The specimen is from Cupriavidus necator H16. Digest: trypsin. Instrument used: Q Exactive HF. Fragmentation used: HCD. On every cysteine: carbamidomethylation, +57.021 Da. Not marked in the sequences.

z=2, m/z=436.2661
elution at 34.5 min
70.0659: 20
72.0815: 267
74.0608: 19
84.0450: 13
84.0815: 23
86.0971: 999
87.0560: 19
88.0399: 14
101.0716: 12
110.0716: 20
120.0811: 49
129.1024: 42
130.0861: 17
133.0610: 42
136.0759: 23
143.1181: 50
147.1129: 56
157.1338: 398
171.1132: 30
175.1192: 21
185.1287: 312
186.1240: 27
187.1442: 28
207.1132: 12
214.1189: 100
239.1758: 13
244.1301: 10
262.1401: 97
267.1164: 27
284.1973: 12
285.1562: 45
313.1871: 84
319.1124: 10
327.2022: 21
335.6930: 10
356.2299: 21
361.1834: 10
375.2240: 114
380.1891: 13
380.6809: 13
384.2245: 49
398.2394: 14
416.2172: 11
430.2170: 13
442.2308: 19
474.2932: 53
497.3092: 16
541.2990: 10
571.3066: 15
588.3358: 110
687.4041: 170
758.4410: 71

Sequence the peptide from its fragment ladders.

The 2+ precursor ion, m/z 436.2661, has neutral mass 870.518 Da.

y series, C-terminal residue first, counted from water plus a proton (19.018):
y1 147.1129: +128.0951 = K
y2 262.1401: +115.0272 = D
y3 375.2240: +113.0839 = L/I
y4 474.2932: +99.0692 = V
y5 588.3358: +114.0426 = N
y6 687.4041: +99.0683 = V
y7 758.4410: +71.0369 = A
Last y ion to MH+: 113.08 = L/I

Stepping through the b ions from the N-terminus, beginning from a proton (1.007):
b2 185.1287: +184.1214 = tentatively A + L/I, order unknown
b3 284.1973: +99.0686 = V
b4 398.2394: +114.0421 = N
b5 497.3092: +99.0698 = V
Between the last b ion and the whole peptide (MH+ - H2O): 356.21 = a stretch that the mass alone does not identify

The matched peptide is LAVNVLDK, calculated mass 870.517 Da. Caveat: nothing in these steps tells L from I.

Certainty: secure
Marked peaks: 72.0815 imm. V; 84.0815 imm. K-NH3; 86.0971 imm. L/I; 87.0560 imm. N; 88.0399 imm. D; 129.1024 y1-H2O; 130.0861 y1-NH3; 143.1181 internal AV-CO; 147.1129 y1; 157.1338 a2; 171.1132 internal AV; 185.1287 b2; 186.1240 internal VN-CO; 214.1189 internal VN; 244.1301 y2-H2O; 262.1401 y2; 284.1973 b3; 285.1562 internal AVN; 313.1871 internal VNV; 327.2022 internal NVL; 335.6930 y6-NH3²⁺; 375.2240 y3; 384.2245 internal AVNV; 398.2394 b4; 442.2308 internal NVLD; 474.2932 y4; 497.3092 b5; 571.3066 y5-NH3; 588.3358 y5; 687.4041 y6; 758.4410 y7